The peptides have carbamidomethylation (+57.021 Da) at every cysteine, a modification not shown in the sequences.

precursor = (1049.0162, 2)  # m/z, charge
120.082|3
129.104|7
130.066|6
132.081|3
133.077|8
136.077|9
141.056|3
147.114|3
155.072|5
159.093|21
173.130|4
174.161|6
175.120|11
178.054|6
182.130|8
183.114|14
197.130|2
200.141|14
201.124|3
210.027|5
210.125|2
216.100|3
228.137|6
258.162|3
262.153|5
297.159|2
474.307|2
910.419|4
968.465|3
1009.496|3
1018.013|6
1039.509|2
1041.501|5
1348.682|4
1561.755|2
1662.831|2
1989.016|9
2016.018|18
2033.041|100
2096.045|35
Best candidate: RSTM[Oxidation]VGTPYWMAPEVVTR, probability 40% / RSTMVGTPYWM[Oxidation]APEVVTR, probability 20% / another sequence or form, probability 40%
What each peak is under the best match:
mz,ion
136.077,immonium Y
159.093,immonium W
175.120,y(1)
474.307,y(4)
1009.496,b(9)
1348.682,y(11)

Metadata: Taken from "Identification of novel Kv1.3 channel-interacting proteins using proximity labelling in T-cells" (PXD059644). The material is from Homo sapiens. The sample: strain: Jurkat clone E6-1; material: cells; medium: RPMI-1640 with 10% FBS. The protease used was trypsin. The peptides were measured on Q Exactive. Peaks come from MaxQuant's processed lists, in which most multiply charged fragments are given as 1+.